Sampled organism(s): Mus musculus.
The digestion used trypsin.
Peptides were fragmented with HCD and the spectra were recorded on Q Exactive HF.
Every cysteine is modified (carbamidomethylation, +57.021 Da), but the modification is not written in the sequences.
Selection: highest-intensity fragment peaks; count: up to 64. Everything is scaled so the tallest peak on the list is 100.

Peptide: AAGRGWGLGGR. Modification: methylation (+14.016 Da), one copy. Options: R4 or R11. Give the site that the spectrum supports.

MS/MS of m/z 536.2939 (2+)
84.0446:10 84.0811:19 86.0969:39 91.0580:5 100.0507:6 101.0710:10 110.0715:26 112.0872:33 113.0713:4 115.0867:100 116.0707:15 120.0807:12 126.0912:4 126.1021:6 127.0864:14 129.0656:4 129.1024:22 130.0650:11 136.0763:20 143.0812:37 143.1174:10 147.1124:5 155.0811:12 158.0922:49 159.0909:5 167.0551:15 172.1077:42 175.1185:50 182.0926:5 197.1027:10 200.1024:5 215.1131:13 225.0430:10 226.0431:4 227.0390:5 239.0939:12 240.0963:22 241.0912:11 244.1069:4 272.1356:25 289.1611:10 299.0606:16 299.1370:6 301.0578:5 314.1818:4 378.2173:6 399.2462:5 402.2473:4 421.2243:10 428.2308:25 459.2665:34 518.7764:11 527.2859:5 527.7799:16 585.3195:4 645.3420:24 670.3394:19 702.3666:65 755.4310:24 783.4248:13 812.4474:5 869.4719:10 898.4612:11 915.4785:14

R4, not R11, is consistent with y1 at 175.1185, y5 at 459.2665 and y7 at 702.3666. Modified at R4: AAGR[+14.0157]GWGLGGR.

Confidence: fairly confident, 85%
Interpreted peaks:
175.1185  y1
289.1611  y3
402.2473  y4
459.2665  y5
645.3420  y6
702.3666  y7
143.0812  b2
200.1024  b3
670.3394  b7
783.4248  b8
158.0922  y1-NH3
215.1131  y2-NH3
272.1356  y3-NH3
428.2308  y8-NH3(2+)
182.0926  b3-H2O
115.0867  a2
172.1077  a3
755.4310  a8
527.2859  precursor-H2O(2+)
527.7799  precursor-NH3(2+)
101.0710  AG-CO internal
129.0656  AG internal
244.1069  GW internal
86.0969  immonium L/I
112.0872  immonium R-NH3
159.0909  immonium W